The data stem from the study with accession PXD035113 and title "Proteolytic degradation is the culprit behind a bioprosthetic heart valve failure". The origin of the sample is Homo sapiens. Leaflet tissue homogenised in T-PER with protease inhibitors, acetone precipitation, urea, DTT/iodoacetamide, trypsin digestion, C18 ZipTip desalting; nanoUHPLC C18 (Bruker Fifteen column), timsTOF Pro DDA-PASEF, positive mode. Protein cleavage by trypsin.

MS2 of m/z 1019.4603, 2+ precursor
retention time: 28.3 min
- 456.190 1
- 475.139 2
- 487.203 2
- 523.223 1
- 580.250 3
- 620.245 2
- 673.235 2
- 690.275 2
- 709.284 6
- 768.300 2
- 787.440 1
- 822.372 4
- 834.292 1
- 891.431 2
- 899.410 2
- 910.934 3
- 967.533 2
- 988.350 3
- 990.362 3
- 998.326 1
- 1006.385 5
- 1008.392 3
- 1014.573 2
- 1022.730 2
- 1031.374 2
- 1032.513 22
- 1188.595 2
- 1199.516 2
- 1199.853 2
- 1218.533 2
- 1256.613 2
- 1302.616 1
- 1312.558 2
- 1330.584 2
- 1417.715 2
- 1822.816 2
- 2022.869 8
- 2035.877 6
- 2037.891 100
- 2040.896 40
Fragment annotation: 475.14 = b4, 523.22 = y4, 580.25 = y5, 709.28 = y6, 822.37 = y7, 910.93 = y16^2, 1006.39 = b9, 1032.51 = y9, 1188.60 = y11, 1199.52 = b11-NH3, 1302.62 = y12, 1312.56 = b12-NH3, 2037.89 = prec
Top hit: C[+57.0215]GPC[+57.0215]FNNGVPILEGTSC[+57.0215]R 90%
Modifications: carbamidomethylation on C1, carbamidomethylation on C4 and carbamidomethylation on C17 | Elemental formula: C83H132N26O28S3 | Monoisotopic mass: 2036.8867 Da | Precursor error: +9.5 ppm | Intensity explained: 60% | Cleavages seen: 9 of 17 | Protein: Complement component C8 alpha chain (C8A, P07357) | Species: Homo sapiens | Observed mass: 2036.906 Da | Residues whose order the peaks leave open: C1-G2, P3-C4, F5-N6, G8-V9, P10-I11, T15-R18